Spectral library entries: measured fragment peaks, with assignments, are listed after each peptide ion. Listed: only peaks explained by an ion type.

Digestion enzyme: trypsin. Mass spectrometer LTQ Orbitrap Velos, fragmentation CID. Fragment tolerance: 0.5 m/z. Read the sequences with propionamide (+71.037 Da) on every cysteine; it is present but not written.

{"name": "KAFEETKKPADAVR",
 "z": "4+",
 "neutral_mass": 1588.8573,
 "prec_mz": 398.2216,
 "Mz": [329.30,345.28,464.48,488.19,588.32,589.32,605.29,622.62],
 "h": [98,10,30,100,11,4,6,10],
 "annotation": ["y9³⁺ or b3-H2O","y3","y12³⁺","y13³⁺","b5-NH3","b5-NH3 iso1","b5","y11²⁺"]}
Confidence: very high

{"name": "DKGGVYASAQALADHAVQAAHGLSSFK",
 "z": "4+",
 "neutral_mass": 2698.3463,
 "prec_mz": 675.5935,
 "Mz": [388.23,551.44,638.37,642.57,734.58,742.90,748.69,770.08,775.54,778.51,819.78,826.68,862.23,917.31,926.29,961.80,1005.29,1040.84,1122.28],
 "h": [12,16,18,14,25,14,81,60,19,13,100,66,66,13,27,17,45,21,11],
 "annotation": ["y7²⁺","y16³⁺","y6","b20³⁺","y14²⁺","b15²⁺","y22³⁺","y15²⁺","y7","b16²⁺ or b8","y25³⁺","y16²⁺","y17²⁺","y9 or y18-H2O²⁺","y18²⁺","y19²⁺","y20²⁺","y21²⁺","y22²⁺"]}
Confidence: very high

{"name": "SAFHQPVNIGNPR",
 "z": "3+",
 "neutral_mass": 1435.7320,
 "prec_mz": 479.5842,
 "Mz": [334.71,335.77,375.42,384.25,386.19,432.44,441.34,443.24,497.88,526.33,556.25,557.35,640.01,670.34,671.45,767.42,881.42],
 "h": [9,10,25,60,8,33,46,90,43,26,29,10,44,100,23,15,14],
 "annotation": ["b6²⁺","y6²⁺","b7-H2O²⁺","b7²⁺","y3","b8-H2O²⁺","b8²⁺","y4 or b4","y9²⁺ or b9²⁺","b10²⁺","y5","y5 iso1","y11²⁺","y6","y6 iso1","b7","b8"]}
Confidence: very high